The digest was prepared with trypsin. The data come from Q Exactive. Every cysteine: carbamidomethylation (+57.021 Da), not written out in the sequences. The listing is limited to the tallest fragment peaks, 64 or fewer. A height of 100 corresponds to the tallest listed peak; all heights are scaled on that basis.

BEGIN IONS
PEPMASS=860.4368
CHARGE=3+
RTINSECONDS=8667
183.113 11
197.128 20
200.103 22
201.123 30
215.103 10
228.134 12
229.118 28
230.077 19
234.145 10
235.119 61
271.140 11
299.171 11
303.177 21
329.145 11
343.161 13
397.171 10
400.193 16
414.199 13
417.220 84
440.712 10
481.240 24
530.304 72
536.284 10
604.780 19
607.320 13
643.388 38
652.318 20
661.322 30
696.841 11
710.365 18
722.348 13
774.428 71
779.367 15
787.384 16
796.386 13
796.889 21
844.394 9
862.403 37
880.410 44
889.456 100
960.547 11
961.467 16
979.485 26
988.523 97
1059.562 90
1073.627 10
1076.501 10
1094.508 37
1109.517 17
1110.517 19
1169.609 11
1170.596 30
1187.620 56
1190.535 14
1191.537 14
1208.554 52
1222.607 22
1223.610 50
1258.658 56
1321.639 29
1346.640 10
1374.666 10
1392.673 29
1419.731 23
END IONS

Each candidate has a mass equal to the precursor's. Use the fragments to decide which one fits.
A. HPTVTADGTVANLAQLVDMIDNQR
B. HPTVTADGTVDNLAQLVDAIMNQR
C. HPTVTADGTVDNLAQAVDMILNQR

Best fit: C
Count of matched b and y ions: 10 for A, 20 for B and 26 for C.

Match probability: 99%
Peak labels: 303.177 (y2 +QR); 417.220 (y3 +N); 530.304 (y4 +L); 643.388 (y5 +I); 774.428 (y6 +M); 889.456 (y7 +D); 988.523 (y8 +V); 1059.562 (y9 +A); 1187.620 (y10 +Q); 1258.658 (y11 +A); 235.119 (b2 +HP); 536.284 (b5 +TVT); 607.320 (b6 +A); 722.348 (b7 +D); 779.367 (b8 +G); 880.410 (b9 +T); 440.712 (b9^2); 979.485 (b10 +V); 1094.508 (b11 +D); 1208.554 (b12 +N); 604.780 (b12^2); 1321.639 (b13 +L); 661.322 (b13^2); 1392.673 (b14 +A); 696.841 (b14^2); 796.386 (b16^2 +QA); 400.193 (y3-NH3); 1169.609 (y10-H2O); 1170.596 (y10-NH3); 862.403 (b9-H2O); 961.467 (b10-H2O); 481.240 (b10-H2O^2); 1076.501 (b11-H2O); 1190.535 (b12-H2O); 1191.537 (b12-NH3); 652.318 (b13-H2O^2); 1374.666 (b14-H2O); 787.384 (b16-H2O^2); 183.113 (internal TV-H2O); 200.103 (internal AQ); 201.123 (internal TV); 215.103 (internal VD); 228.134 (internal NL); 230.077 (internal DN); 271.140 (internal AQA); 299.171 (internal NLA); 329.145 (internal VDN); 343.161 (internal DNL); 414.199 (internal DNLA); 796.889 (b16^2 13C)